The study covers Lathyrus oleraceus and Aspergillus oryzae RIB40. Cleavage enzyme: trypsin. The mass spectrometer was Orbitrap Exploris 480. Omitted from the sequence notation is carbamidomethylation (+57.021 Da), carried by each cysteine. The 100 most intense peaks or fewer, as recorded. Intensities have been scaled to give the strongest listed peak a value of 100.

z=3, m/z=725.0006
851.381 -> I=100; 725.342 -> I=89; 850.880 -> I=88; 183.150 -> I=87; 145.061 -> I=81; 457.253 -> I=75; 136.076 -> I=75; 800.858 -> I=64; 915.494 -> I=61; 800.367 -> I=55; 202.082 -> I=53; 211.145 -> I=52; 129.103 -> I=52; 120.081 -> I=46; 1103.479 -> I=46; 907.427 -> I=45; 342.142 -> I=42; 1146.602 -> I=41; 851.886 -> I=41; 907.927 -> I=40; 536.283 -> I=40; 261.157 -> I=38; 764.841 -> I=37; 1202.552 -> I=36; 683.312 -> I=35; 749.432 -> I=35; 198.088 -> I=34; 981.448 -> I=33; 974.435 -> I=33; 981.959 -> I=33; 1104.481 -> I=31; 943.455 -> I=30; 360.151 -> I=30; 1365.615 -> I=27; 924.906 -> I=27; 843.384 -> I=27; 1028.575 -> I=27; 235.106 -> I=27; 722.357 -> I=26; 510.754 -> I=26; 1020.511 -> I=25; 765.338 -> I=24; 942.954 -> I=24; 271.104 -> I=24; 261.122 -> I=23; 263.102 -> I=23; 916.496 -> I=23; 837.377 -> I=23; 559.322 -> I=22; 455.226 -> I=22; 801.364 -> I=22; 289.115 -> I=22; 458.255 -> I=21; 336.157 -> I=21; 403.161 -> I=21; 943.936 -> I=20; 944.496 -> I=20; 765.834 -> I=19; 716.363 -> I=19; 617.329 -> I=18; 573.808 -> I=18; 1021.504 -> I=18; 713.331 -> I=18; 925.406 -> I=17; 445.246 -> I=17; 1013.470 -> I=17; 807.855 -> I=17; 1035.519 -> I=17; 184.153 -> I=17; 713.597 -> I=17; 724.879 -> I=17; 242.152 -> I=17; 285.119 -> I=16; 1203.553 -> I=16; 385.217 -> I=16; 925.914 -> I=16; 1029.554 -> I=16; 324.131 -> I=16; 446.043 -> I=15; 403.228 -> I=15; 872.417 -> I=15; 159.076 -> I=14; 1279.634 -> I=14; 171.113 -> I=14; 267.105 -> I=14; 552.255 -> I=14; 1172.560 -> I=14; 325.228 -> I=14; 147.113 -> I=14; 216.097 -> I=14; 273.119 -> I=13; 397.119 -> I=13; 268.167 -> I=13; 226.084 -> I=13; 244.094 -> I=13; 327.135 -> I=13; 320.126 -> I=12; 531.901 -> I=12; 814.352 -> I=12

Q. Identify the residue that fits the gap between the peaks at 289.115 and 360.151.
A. The difference is 71.036, which corresponds to alanine (A), residue mass 71.037.

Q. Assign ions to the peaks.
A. y1 = 147.113, y2 = 261.157, y4 = 536.283, y6 = 722.357, y7 = 837.377, y8 = 974.435, y9 = 1103.479, y10 = 1202.552, y11 = 1365.615, y11^2 = 683.312, y12^2 = 764.841, y13^2 = 800.367, y14^2 = 850.880, y15^2 = 907.427, y16^2 = 942.954, b2 = 145.061, b3 = 202.082, b4 = 289.115, b5 = 360.151, y1-18 = 129.103, b4-18 = 271.104, b5-18 = 342.142, b6-18 = 455.226, a4 = 261.122, int. SA = 159.076, int. GSA-18 = 198.088, int. GSA = 216.097, int. AY = 235.106, int. DF = 263.102, int. GGSA = 273.119, int. HDA = 324.131, int. YY = 327.135, int. TAY = 336.157, imm. F = 120.081, imm. Y = 136.076, y12^2+i = 765.338, y12^2+2i = 765.834, y14^2+i = 851.381, y14^2+2i = 851.886, y15^2+i = 907.927, y16^2+i = 943.455, y9+i = 1104.481, y10+i = 1203.553

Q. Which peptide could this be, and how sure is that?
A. SGGSALTAYYVEHDADFQNK
Chance of being right: 0.99

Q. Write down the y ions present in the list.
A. y1, y2, y4, y6, y7, y8, y9, y10, y11, y12, y13, y14, y15 and y16.

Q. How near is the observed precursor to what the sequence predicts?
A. That is an error of +1.8 ppm, since the calculated m/z is 724.9993.

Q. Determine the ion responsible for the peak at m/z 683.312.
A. The peak at m/z 683.312 comes from y11^2, that is, the last 11 residues (YVEHDADFQNK), charge 2+.